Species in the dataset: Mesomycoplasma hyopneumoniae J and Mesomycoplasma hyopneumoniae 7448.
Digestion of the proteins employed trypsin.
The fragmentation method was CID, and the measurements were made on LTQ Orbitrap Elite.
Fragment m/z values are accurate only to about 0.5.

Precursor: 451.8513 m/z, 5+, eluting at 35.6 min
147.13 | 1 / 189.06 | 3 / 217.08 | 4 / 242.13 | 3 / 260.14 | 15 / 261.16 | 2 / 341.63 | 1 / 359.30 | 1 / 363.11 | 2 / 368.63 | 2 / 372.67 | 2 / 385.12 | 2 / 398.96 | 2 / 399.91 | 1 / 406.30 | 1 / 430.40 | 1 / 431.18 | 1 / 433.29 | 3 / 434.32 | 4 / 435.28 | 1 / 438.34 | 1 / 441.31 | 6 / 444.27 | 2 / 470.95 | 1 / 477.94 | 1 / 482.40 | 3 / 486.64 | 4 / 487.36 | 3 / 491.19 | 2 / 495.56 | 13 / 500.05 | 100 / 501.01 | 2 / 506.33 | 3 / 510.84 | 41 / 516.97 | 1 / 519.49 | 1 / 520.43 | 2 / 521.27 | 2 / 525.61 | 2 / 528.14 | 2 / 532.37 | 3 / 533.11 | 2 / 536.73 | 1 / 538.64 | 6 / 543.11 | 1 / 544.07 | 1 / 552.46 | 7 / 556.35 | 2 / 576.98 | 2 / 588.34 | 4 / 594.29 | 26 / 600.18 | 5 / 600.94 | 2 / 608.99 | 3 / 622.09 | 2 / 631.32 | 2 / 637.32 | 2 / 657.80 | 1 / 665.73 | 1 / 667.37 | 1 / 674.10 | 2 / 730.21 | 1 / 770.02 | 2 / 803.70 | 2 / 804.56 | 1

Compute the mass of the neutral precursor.
2254.220 Da, from (m/z − 1.00728) × 5.

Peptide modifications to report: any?
Negative.

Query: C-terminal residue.
K, lysine.

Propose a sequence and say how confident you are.
SELKSHNLGHLLEFFKDIK
Confidence: 0.99
Runners-up: none in contention

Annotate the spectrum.
m/z 594.29: y15-H2O³⁺
m/z 260.14: y2
m/z 552.46: b10²⁺
m/z 441.31: b4-NH3
m/z 217.08: b2
m/z 608.99: b11²⁺
m/z 189.06: a2
m/z 803.70: b14²⁺
m/z 576.98: y9²⁺
m/z 520.43: y8²⁺

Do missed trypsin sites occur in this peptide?
Cleavage did not occur after K4 and K16; the total is 2.

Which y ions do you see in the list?
y2, y8 and y9.